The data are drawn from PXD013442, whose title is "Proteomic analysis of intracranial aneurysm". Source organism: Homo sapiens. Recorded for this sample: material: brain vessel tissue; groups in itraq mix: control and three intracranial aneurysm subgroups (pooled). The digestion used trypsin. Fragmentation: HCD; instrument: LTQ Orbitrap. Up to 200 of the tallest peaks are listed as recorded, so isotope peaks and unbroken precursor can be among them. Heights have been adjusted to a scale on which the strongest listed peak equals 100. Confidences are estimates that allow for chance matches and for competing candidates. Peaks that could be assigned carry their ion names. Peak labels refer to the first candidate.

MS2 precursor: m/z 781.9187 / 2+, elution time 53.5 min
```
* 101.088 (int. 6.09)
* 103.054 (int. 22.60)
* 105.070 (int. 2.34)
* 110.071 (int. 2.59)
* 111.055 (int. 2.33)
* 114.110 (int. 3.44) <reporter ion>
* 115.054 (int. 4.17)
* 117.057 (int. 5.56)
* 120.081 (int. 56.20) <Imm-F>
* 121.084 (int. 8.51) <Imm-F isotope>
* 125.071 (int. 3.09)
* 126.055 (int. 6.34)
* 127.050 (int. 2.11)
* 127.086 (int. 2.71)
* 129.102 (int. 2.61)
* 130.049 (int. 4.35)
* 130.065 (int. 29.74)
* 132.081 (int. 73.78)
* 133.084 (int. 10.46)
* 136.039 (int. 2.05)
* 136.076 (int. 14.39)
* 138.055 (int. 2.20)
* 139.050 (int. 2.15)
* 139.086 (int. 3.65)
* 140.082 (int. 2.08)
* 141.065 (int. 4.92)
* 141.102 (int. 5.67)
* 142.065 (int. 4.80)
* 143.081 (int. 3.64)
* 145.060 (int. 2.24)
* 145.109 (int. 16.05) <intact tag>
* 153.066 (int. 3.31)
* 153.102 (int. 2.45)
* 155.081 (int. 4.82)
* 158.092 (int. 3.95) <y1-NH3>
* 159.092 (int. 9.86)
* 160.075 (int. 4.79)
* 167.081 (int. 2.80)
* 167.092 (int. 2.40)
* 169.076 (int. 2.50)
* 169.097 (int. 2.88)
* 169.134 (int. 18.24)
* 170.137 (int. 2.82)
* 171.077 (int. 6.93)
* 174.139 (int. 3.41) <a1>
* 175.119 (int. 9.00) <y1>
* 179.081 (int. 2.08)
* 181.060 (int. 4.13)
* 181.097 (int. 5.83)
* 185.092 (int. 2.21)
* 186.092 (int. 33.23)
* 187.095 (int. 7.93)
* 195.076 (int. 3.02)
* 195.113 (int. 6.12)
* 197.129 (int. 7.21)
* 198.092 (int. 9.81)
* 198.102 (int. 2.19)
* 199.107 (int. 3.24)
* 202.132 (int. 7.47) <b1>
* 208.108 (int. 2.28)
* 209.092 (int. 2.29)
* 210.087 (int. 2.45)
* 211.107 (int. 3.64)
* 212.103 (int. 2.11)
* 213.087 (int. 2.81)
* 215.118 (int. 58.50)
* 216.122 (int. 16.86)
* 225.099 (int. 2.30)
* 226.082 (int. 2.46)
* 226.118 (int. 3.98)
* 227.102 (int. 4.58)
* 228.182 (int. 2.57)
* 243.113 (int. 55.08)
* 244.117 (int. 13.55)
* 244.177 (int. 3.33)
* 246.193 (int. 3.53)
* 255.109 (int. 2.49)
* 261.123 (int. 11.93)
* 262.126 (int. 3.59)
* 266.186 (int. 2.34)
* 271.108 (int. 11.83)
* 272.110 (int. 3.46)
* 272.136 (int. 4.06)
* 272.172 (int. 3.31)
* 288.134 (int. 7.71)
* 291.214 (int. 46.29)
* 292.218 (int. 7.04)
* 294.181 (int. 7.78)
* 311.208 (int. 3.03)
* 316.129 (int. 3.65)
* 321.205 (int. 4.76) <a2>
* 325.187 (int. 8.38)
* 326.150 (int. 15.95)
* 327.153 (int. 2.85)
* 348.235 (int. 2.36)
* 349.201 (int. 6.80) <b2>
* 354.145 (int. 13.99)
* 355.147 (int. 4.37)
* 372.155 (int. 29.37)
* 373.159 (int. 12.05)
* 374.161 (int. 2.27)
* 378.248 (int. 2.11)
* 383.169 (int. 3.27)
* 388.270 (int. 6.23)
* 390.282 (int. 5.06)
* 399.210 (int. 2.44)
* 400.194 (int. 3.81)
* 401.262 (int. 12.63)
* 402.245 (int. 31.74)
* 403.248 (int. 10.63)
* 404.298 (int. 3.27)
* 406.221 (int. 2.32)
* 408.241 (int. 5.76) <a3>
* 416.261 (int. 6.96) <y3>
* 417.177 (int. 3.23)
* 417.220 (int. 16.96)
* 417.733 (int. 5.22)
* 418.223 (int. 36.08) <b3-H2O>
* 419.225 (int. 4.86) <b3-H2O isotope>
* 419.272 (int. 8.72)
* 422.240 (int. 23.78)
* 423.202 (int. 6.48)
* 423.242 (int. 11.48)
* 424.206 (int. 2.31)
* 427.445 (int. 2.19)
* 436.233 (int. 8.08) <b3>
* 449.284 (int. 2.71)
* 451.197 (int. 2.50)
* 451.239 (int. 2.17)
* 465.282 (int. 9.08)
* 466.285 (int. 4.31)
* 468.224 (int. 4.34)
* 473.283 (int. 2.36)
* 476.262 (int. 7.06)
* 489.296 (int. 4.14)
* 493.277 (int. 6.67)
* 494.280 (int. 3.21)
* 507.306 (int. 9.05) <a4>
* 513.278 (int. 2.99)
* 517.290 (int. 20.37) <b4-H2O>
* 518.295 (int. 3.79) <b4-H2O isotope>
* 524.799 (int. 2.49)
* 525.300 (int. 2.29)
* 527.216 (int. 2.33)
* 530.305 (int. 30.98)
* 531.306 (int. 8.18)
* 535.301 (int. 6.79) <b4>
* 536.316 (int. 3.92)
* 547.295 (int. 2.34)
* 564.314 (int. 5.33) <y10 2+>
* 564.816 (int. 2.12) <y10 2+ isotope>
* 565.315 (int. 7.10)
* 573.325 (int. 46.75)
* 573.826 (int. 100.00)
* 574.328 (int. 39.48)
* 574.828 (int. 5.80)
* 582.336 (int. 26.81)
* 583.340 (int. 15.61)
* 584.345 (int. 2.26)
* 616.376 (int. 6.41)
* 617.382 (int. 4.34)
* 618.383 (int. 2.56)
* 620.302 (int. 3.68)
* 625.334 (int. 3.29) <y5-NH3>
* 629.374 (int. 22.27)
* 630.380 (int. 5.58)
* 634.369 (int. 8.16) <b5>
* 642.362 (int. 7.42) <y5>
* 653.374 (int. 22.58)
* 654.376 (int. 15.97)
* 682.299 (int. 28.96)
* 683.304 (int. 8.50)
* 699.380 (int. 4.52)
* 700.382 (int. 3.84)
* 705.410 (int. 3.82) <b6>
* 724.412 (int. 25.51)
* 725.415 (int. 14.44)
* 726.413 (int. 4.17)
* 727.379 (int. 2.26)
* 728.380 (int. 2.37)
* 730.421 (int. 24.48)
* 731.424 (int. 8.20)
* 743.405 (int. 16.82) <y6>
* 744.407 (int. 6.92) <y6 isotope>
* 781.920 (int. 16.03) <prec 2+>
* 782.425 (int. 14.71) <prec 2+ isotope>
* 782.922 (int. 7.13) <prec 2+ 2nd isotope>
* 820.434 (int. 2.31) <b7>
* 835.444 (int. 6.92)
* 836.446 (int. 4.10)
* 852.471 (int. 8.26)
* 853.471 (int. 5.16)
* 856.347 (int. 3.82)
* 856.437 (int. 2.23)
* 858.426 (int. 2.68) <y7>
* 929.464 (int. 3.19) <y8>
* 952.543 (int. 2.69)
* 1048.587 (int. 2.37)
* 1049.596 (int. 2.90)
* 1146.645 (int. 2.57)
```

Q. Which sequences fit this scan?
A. [+144.1021]-GFSVVADTPELQR
Certainty: firm, 99%
Other candidates: none

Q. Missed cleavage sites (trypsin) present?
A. Missed sites: 0.

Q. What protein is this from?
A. LIM and SH3 domain protein 1 (LASP1, Q14847), residues 97 to 109.

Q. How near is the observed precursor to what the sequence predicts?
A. The m/z calculates to 781.9184, so the error is +0.4 ppm.